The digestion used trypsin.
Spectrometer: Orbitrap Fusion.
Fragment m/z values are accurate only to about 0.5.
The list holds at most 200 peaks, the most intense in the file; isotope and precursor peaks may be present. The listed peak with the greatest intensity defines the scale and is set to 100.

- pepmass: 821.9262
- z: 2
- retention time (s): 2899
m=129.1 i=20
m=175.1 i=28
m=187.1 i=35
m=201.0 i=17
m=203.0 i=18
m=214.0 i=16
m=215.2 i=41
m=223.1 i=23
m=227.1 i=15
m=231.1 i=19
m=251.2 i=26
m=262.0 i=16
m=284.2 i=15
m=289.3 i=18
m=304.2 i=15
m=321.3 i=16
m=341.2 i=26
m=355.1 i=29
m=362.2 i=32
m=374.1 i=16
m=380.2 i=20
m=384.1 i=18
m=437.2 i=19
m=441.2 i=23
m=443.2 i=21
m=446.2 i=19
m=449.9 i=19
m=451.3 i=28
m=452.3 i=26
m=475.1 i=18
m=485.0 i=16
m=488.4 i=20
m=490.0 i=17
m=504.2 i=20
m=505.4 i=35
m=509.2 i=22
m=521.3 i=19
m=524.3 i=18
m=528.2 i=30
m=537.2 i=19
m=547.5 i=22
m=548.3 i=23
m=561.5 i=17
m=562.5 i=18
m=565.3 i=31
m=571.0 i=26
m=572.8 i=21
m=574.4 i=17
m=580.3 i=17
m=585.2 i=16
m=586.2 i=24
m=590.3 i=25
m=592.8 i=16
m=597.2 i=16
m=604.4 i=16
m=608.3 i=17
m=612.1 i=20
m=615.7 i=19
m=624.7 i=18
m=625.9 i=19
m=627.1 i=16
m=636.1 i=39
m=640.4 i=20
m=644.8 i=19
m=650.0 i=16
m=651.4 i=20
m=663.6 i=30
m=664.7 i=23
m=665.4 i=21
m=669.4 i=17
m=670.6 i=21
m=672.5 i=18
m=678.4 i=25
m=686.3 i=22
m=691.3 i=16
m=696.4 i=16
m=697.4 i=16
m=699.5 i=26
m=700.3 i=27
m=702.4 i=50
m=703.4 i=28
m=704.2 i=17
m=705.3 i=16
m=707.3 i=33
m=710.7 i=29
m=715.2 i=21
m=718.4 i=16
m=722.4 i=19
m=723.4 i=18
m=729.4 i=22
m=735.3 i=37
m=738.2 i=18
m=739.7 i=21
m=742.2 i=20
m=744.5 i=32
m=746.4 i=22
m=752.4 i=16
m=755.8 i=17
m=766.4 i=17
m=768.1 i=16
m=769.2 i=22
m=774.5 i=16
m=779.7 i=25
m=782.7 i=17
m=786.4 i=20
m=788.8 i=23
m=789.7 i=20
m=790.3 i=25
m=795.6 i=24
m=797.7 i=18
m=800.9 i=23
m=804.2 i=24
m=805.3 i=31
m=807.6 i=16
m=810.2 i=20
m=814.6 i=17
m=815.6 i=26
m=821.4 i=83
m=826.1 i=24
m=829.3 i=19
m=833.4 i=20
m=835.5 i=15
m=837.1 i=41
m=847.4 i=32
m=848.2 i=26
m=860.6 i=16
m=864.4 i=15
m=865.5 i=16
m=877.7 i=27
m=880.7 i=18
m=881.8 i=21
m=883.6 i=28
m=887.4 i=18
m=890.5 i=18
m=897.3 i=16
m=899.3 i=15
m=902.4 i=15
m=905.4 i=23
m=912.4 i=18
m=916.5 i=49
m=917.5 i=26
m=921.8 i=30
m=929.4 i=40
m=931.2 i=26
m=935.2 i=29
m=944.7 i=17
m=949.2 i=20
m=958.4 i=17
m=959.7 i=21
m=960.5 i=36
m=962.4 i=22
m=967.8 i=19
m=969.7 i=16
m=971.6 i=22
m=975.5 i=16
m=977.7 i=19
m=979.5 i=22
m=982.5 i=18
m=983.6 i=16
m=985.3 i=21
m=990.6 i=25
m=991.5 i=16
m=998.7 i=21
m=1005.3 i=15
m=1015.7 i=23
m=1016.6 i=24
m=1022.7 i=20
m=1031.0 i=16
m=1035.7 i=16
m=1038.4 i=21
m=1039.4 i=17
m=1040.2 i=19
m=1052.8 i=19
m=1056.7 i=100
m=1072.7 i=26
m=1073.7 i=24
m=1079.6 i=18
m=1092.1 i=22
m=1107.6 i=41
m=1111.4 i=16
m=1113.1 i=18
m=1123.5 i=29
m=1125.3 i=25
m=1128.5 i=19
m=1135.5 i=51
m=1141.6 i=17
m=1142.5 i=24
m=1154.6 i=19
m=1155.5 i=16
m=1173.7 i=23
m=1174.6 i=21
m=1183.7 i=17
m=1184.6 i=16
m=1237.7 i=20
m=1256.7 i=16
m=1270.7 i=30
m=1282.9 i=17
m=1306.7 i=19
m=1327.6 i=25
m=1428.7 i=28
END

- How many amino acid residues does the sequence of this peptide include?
  Residue count: 16.

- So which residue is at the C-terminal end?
  That is lysine (K).

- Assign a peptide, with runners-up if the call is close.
  (ac)-GSEGPTGVTIHITGFK [secure, 99%]

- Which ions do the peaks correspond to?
  129.1 = y(1)-H2O | 187.1 = b(2) | 355.1 = b(4)-H2O | 548.3 = y(5)-NH3 | 565.3 = y(5) | 636.1 = y(12)^2 | 702.4 = y(6) | 703.4 = y(6) 13C | 815.6 = y(7) | 916.5 = y(8) | 917.5 = y(8) 13C | 1072.7 = y(10) | 1173.7 = y(11) | 1174.6 = y(11) 13C | 1270.7 = y(12) | 1327.6 = y(13)